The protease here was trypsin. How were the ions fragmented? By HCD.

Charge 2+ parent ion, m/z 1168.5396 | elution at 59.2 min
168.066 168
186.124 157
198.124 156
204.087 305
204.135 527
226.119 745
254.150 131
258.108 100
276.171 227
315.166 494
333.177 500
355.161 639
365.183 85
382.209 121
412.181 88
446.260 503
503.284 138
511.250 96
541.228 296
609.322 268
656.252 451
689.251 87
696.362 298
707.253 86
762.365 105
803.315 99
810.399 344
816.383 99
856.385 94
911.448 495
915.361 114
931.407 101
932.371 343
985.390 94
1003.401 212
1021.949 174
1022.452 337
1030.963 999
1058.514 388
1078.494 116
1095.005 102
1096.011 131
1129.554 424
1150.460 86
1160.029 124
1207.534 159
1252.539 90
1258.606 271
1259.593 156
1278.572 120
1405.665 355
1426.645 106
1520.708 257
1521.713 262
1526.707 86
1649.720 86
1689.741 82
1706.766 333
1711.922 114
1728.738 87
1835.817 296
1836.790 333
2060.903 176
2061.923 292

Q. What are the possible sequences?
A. FKPQEGEDFEAFTNSYLEGK
P(correct): 99%

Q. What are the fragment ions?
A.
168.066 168 ?
186.124 157 y2-H2O
198.124 156 internal PQ-CO
204.087 305 ?
204.135 527 y2
226.119 745 internal PQ
254.150 131 ?
258.108 100 internal QE
276.171 227 b2
315.166 494 y3-H2O
333.177 500 y3
355.161 639 internal PQE
365.183 85 ?
382.209 121 ?
412.181 88 internal PQEG
446.260 503 y4
503.284 138 ?
511.250 96 ?
541.228 296 internal PQEGE
609.322 268 y5
656.252 451 internal PQEGED
689.251 87 ?
696.362 298 y6
707.253 86 ?
762.365 105 ?
803.315 99 ?
810.399 344 y7
816.383 99 b7
856.385 94 ?
911.448 495 y8
915.361 114 ?
931.407 101 b8
932.371 343 ?
985.390 94 ?
1003.401 212 ?
1021.949 174 y18-H2O++
1022.452 337 y18-NH3++
1030.963 999 y18++
1058.514 388 y9
1078.494 116 b9
1095.005 102 y19++
1096.011 131 ?
1129.554 424 y10
1150.460 86 ?
1160.029 124 parent-NH3++
1207.534 159 b10
1252.539 90 ?
1258.606 271 y11
1259.593 156 ?
1278.572 120 b11
1405.665 355 y12
1426.645 106 ?
1520.708 257 y13
1521.713 262 y13 isotope
1526.707 86 b13
1649.720 86 y14
1689.741 82 y15-NH3
1706.766 333 y15
1711.922 114 ?
1728.738 87 ?
1835.817 296 y16
1836.790 333 ?
2060.903 176 y18
2061.923 292 y18 isotope

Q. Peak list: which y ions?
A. y2, y3, y4, y5, y6, y7, y8, y9, y10, y11, y12, y13, y14, y15, y16, y18 and y19.

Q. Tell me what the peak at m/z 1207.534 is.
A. m/z 1207.534 represents b10, namely the first 10 residues (FKPQEGEDFE), charge 1+.

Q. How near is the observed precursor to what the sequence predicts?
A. theoretical_mz=1168.5395; error=+0.1 ppm.

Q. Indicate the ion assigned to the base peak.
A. m/z 1030.963 is due to y18++, that is, the last 18 residues (PQEGEDFEAFTNSYLEGK), charge 2+.